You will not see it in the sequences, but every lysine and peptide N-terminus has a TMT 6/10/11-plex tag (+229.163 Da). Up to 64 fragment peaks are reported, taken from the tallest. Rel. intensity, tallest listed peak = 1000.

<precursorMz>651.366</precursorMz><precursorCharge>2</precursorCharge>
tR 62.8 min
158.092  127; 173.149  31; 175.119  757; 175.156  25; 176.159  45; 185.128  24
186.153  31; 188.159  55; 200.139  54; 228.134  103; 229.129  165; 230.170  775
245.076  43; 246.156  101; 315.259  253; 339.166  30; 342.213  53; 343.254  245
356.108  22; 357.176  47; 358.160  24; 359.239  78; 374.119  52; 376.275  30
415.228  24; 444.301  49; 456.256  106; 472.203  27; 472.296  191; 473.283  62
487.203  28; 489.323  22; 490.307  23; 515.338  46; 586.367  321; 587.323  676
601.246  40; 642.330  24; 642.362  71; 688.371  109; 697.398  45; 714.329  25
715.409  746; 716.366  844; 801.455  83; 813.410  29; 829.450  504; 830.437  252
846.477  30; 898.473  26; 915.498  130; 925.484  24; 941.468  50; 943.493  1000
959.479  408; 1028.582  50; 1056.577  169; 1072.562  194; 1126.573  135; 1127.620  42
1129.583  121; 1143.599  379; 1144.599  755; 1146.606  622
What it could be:
#1 IEDELNIAR 99%
PTMs: only the fixed ones | Bond coverage: 8 of 8 | Observed mass: 1300.717 Da | Order not shown by the fragments: none
Annotation:
- 158.092: y1-NH3+
- 175.119: y1+
- 185.128: internal IA
- 200.139: internal LN-CO
- 228.134: internal LN
- 229.129: y2-NH3+
- 230.170: intact tag
- 245.076: internal ED
- 246.156: y2+
- 315.259: a1+
- 339.166: internal ELN-H2O
- 342.213: y3-NH3+
- 343.254: b1+
- 356.108: internal EDE-H2O
- 357.176: internal ELN
- 358.160: internal DEL
- 359.239: y3+
- 374.119: internal EDE
- 444.301: a2+
- 456.256: y4-NH3+
- 472.203: internal DELN
- 472.296: b2+
- 473.283: y4+
- 487.203: internal EDEL
- 586.367: y5+
- 587.323: b3+
- 642.362: precursor-H2O++
- 688.371: a4+
- 697.398: y6-H2O+
- 715.409: y6+
- 716.366: b4+
- 801.455: a5+
- 813.410: y7-NH3+
- 829.450: b5+
- 830.437: y7+
- 915.498: a6+
- 925.484: b6-H2O+
- 941.468: y8-H2O+
- 943.493: b6+
- 959.479: y8+
- 1028.582: a7+
- 1056.577: b7+
- 1127.620: b8+

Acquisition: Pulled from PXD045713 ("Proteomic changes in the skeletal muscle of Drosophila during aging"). The analysed material came from Drosophila melanogaster. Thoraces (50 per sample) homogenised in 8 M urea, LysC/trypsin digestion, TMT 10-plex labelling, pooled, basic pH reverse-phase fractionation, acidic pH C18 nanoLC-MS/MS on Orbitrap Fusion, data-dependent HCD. Recorded for this sample: run type: fraction series; strain: w1118; material: thorax (skeletal muscle), male; mixed conditions: age 1 week and 8 weeks; fraction: 2. Proteins were digested with trypsin. Mass spectrometer: Orbitrap Fusion. Fragmentation method: HCD.